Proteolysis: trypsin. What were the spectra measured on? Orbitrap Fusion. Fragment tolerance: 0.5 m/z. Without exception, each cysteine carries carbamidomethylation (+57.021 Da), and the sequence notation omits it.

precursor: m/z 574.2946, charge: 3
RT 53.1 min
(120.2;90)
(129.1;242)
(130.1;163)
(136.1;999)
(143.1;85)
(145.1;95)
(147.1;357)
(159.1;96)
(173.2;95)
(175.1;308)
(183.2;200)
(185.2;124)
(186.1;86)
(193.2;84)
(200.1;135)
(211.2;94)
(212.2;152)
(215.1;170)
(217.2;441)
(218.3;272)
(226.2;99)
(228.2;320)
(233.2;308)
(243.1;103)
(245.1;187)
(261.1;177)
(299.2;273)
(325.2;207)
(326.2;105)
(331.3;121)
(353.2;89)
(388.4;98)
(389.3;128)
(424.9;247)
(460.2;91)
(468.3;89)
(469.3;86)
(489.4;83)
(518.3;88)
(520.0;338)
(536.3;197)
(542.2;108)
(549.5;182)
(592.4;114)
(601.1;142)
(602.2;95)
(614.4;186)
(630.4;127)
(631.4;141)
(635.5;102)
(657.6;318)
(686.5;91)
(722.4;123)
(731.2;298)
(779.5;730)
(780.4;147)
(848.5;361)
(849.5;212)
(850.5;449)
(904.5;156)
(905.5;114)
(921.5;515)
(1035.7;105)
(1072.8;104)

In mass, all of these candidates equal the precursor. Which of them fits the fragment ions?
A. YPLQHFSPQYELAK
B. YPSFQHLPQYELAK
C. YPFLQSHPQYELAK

Option C.

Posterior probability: 99%
Interpreted peaks: 120.2 Imm-F; 129.1 y1-H2O; 136.1 Imm-Y; 147.1 y1; 200.1 y2-H2O; 233.2 a2; 243.1 b2-H2O; 261.1 b2; 331.3 y3; 424.9 y7++; 460.2 y4; 520.0 y13+++; 601.1 y10++; 631.4 b10++ or b5-H2O; 657.6 y11++; 731.2 y12++; 779.5 y13++; 848.5 y7; 849.5 y7 iso1